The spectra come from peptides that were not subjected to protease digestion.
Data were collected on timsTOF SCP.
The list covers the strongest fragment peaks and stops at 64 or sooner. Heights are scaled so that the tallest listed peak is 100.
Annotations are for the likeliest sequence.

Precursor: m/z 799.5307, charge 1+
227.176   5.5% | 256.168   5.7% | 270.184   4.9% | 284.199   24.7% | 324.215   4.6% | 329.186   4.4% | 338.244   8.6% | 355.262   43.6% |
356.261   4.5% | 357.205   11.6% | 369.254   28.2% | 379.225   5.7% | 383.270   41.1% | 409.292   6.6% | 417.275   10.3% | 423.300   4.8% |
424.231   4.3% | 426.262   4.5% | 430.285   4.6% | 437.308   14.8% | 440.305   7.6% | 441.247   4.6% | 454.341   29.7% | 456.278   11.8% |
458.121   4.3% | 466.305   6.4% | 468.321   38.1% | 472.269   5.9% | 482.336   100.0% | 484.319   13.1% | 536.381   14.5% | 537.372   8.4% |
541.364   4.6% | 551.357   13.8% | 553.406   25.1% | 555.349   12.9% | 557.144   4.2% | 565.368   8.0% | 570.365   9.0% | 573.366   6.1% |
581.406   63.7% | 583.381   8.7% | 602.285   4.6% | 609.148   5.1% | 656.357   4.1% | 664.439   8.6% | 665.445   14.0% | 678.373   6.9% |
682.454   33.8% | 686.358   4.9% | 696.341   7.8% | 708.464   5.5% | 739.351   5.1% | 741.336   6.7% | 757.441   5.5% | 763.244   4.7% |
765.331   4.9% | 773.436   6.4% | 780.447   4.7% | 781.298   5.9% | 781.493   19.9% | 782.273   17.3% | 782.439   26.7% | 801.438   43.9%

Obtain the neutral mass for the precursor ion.
The value is 798.523 Da, the product of (m/z − 1.00728) and 1.

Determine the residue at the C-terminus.
Valine, written V.

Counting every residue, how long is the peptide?
Residue count: 8.

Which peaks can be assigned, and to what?
- 417.275: y4
- 573.366: y6 +GV
- 227.176: b2 +LL
- 284.199: b3 +G
- 383.270: b4 +V
- 482.336: b5 +V
- 581.406: b6 +V
- 682.454: b7 +T
- 555.349: y6-H2O
- 664.439: b7-H2O
- 454.341: a5
- 553.406: a6
- 256.168: internal GVV
- 270.184: internal LGV
- 369.254: internal LGVV

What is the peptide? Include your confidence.
LLGVVVTV (85%); or AVLVVVTV (10%)
More than one peptide fits the precursor and some of the fragments.

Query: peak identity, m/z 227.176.
The identity of the m/z 227.176 peak is b2: the first 2 residues (LL), charge 1+.

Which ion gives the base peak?
For m/z 482.336, the assignment is b5: the first 5 residues (LLGVV), charge 1+.

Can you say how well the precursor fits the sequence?
+2.4 ppm, based on a calculated m/z of 799.5288.